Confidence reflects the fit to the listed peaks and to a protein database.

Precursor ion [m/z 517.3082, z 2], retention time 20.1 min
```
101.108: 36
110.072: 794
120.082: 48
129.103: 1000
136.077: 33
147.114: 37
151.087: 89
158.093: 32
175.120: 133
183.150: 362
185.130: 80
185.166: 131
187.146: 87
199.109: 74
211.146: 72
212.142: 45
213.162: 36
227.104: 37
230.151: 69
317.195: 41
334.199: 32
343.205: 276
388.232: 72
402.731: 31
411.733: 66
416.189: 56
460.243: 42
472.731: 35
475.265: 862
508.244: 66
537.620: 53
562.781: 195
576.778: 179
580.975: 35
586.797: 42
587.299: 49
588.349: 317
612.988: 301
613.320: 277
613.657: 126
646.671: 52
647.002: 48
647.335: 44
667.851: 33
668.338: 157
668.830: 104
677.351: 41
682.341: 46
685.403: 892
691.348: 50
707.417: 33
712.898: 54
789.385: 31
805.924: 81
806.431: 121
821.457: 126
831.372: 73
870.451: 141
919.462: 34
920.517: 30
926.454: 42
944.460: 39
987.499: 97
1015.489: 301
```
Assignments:
147.114: y1 +K
707.417: y7
821.457: y8 +N
920.517: y9 +V
213.162: b2 +IV
129.103: y1-H2O
185.166: a2
101.108: imm(K)
136.077: imm(Y)
Top hit: IVNAIAAYAK (highly likely)
Chemical formula: C48H80N12O13 | Calculated mass: 1032.5968 Da | Precursor error: +4.9 ppm | Bond coverage: 4 of 9 | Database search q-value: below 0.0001 | Source protein: Type III pantothenate kinase (coaX, A0A8S0WLA8) | Species: Acididesulfobacillus acetoxydans | Measured neutral mass: 1032.602 Da | Order taken from the database: A4-A9
Probably co-isolated: KTPEGEFRDIAHPISAAAR [z=4] - y1 175.120, b2 230.151, y3 317.195, y4 388.232, y5 475.265, y6 588.349, y7 685.403, b7 789.385

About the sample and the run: This sample is of Acididesulfobacillus acetoxydans origin. Conditions of this sample: strain: DSM 29876; material: cells; medium: anoxic basal medium with glycerol and yeast extract; time: mid-exponential phase; treatment: nitrate as electron acceptor (20 mM nitrate). Protease: trypsin. The mass spectrometer used was Orbitrap Exploris 480, with HCD as the fragmentation method.